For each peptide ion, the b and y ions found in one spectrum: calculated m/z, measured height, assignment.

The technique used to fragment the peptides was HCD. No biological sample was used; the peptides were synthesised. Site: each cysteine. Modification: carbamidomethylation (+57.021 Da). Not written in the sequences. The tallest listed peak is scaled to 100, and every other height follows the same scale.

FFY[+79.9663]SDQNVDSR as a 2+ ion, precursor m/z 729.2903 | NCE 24
175.119 5 y1
262.151 38 y2
295.144 41 b2
377.178 41 y3
476.246 13 y4
538.174 51 b3
582.222 7 y9++
590.289 23 y5
625.206 12 b4
655.756 46 y10++
718.348 19 y6
740.233 14 b5
833.375 21 y7
868.291 7 b6
920.407 58 y8
982.334 5 b7
1081.403 14 b8
1163.437 100 y9
1196.430 11 b9
1310.505 5 y10

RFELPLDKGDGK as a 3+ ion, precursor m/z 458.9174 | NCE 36
147.113 6 y1
204.134 30 y2
252.642 2 y5++
304.177 12 b2
319.161 6 y3
322.182 2 b5++
376.183 26 y4
415.224 6 y8++
433.219 94 b3
504.278 21 y5
528.795 2 b9++
546.303 100 b4
586.309 3 b10++
619.305 27 y6
643.356 1 b5
732.389 14 y7
756.440 6 b6
829.441 9 y8
871.467 12 b7

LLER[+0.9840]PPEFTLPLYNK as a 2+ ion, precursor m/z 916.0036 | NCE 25
227.175 16 b2
261.156 5 y2
356.218 19 b3
424.219 4 y3
513.303 26 b4
610.356 1 b5
634.356 26 y5
659.856 58 y11++
738.398 8 y12++
747.440 3 y6
802.920 4 y13++
848.488 3 y7
859.462 1 y14++
995.556 3 y8
1124.599 1 y9
1197.651 5 b10
1221.651 10 y10
1318.704 100 y11

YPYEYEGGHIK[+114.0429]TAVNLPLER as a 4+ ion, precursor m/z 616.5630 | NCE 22
175.119 1 y1
257.653 27 y4++
261.123 2 b2
304.162 2 y2
314.195 4 y5++
371.216 2 y6++
417.246 4 y3
514.298 100 y4
540.306 1 y14+++
541.919 2 b13+++
548.722 1 b9++
574.942 10 b14+++
605.264 1 b10++
612.957 17 b15+++
627.382 9 y5
650.651 37 b16+++
683.002 2 b17+++
726.333 1 b11++
735.043 4 y18+++
741.425 13 y6
767.394 4 y19+++
776.857 1 b12++
812.376 4 b13++
840.494 2 y7
861.910 14 b14++
918.931 29 b15++
975.473 16 b16++

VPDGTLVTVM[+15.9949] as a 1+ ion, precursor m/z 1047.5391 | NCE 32
166.053 19 y1
197.128 4 b2
265.122 13 y2
366.169 13 y3
369.177 10 b4
465.238 8 y4
470.225 18 b5
583.309 100 b6
682.377 32 b7
783.425 22 b8
882.493 9 b9
948.471 5 y9

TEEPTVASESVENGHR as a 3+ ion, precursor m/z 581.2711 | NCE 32
175.119 12 y1
231.098 100 b2
242.125 2 y4++
306.646 2 y5++
312.178 4 y2
356.180 2 y6++
360.140 17 b3
399.696 5 y7++
464.218 4 y8++
483.242 22 y4
507.734 14 y9++
543.252 27 y10++
558.241 2 b5
592.786 17 y11++
612.285 40 y5
643.310 10 y12++
657.309 4 b6
691.837 53 y13++
711.353 18 y6
728.346 2 b7
756.358 6 y14++
798.385 42 y7
815.378 1 b8
927.428 22 y8
1014.460 54 y9
1085.497 55 y10
1184.565 14 y11
1285.613 7 y12

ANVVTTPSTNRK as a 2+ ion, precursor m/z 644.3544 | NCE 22
147.113 2 y1
186.087 26 b2
285.156 61 b3
384.224 33 b4
417.257 2 y3
452.746 12 y8++
485.272 11 b5
502.280 37 y9++
551.814 29 y10++
586.320 13 b6
608.836 5 y11++
702.389 89 y6
803.437 37 y7
904.485 100 y8
1003.553 39 y9
1102.621 3 y10

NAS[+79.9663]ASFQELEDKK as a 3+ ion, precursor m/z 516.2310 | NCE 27
138.108 5 y2++
147.113 35 y1
186.087 58 b2
275.208 100 y2
316.684 30 y5++
353.086 8 b3
381.206 8 y6++
390.235 35 y3
445.235 7 y7++
511.155 14 b5
518.769 50 y8++
519.277 91 y4
562.285 90 y9++
597.804 88 y10++
681.303 82 y11++
716.821 18 y12++
761.404 100 y6
889.463 27 y7
915.324 8 b8
1036.531 16 y8
1123.563 7 y9

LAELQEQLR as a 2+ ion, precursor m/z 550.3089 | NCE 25
175.119 16 y1
185.128 81 b2
288.203 18 y2
314.171 69 b3
337.185 6 y5++
393.727 9 y6++
416.262 20 y3
427.255 18 b4
458.248 22 y7++
493.767 15 y8++
545.304 63 y4
555.314 10 b5
673.363 99 y5
684.356 4 b6
786.447 77 y6
812.415 4 b7
915.489 100 y7
925.499 3 b8
986.527 37 y8

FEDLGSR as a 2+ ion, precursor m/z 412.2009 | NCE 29
175.119 7 y1
277.118 16 b2
319.172 21 y3
392.145 12 b3
432.257 44 y4
547.283 100 y5
676.326 40 y6

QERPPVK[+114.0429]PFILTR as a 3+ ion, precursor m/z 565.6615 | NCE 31
175.119 5 y1
258.108 1 b2
276.167 2 y2
304.661 1 b5++
373.732 19 y6++
389.251 9 y3
414.210 4 b3
475.264 6 b7++
494.801 9 y7++
502.335 14 y4
641.388 5 y10++
649.403 11 y5
707.383 39 b6
719.438 8 y11++
746.456 100 y6
783.959 5 y12++
949.521 10 b7
988.594 5 y7

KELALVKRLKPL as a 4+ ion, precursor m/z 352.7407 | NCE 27
132.102 6 y1
229.155 57 y2
258.145 7 b2
285.204 5 y7+++
313.721 2 y5++
322.899 8 y8+++
346.578 8 y9+++
357.250 2 y3
371.229 21 b3
377.769 40 y6++
384.273 5 y10+++
393.936 2 b10+++
427.303 100 y7++
442.266 20 b4
483.845 40 y8++
519.363 32 y9++
555.350 4 b5
575.905 3 y10++
590.400 3 b10++
754.530 7 y6
853.598 3 y7

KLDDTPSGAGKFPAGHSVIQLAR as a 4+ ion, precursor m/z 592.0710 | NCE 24
527.267 100 b16+++
556.278 67 b17+++
574.830 67 y11++
598.332 33 y18+++
600.383 67 y5
648.365 33 y12++
699.451 33 y6
708.699 67 y21+++
746.394 100 y22+++
786.483 67 y7